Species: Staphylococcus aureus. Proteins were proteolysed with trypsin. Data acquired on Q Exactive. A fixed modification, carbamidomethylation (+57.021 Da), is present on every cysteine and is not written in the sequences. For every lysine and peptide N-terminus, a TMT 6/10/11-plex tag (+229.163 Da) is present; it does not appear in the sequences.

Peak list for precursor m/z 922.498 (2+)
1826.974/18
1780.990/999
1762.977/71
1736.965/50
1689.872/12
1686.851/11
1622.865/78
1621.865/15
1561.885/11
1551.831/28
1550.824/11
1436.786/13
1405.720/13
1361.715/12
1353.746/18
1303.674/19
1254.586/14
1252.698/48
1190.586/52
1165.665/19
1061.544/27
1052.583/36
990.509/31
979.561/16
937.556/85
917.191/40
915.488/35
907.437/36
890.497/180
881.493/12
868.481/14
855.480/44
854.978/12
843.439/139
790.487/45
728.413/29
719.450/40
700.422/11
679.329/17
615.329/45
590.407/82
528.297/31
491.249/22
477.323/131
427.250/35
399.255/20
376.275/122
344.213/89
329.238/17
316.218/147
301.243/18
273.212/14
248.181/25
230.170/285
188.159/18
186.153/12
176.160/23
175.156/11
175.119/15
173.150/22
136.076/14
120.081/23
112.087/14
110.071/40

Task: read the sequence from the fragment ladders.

Given a precursor m/z of 922.498 and a charge of 2+, the neutral mass equals 1842.981 Da.

y series, reading in from the C-terminus, initial value water plus a proton (19.018):
y1 376.275: +357.257 = K(+229.16)
y2 477.323: +101.048 = T
y3 590.407: +113.084 = L/I
y4 719.450: +129.043 = E
y5 790.487: +71.037 = A
y6 937.556: +147.069 = F
y7 1052.583: +115.027 = D
y8 1165.665: +113.082 = L/I
y9 1252.698: +87.033 = S
y10 1353.746: +101.048 = T
Intact peptide (MH+) less the final y ion: 490.24 = maybe C(+57.02) + T, or M(+15.99) + N, after taking off the terminal +229.16; order not shown

b ions, from the N-terminus, starting at a proton (1.007):
b1 344.213: +343.206 = N with the terminal +229.16
b2 491.249: +147.036 = M(+15.99)
b4 679.329: +188.080 = maybe G + M, or S + T; order not shown
b6 907.437: +228.108 = maybe D + L/I, or E + V, or M + P; order not shown
b? 1254.586: +347.149 = unidentified residues
The gap from the last b ion to the whole peptide (MH+, less water) is 571.39, which corresponds to unidentified residues

Peptide: NM[+15.9949]TSLDFAEITK | calculated mass: 1842.980 Da. The masses do not tell L from I, so that choice is not read from the ladders.

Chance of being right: 99%
What each peak is: tag ion = 230.170; prec-CH4SO 2+ = 890.497; a1 = 316.218; b6-CH4SO = 843.439; y2 = 477.323; y1 = 376.275; b1 = 344.213; y6 = 937.556; y3 = 590.407; b9-CH4SO = 1190.586; y9 = 1252.698; y5 = 790.487; b4-CH4SO = 615.329; y4 = 719.450; y7 = 1052.583; b6 = 907.437; b2-CH4SO = 427.250; b3-CH4SO = 528.297; b7-CH4SO = 990.509; b5-CH4SO = 728.413; b8-CH4SO = 1061.544; immonium F = 120.081; b2 = 491.249; y8 = 1165.665; b10-CH4SO = 1303.674; y10 = 1353.746; b4 = 679.329; b9 = 1254.586; y11-CH4SO = 1436.786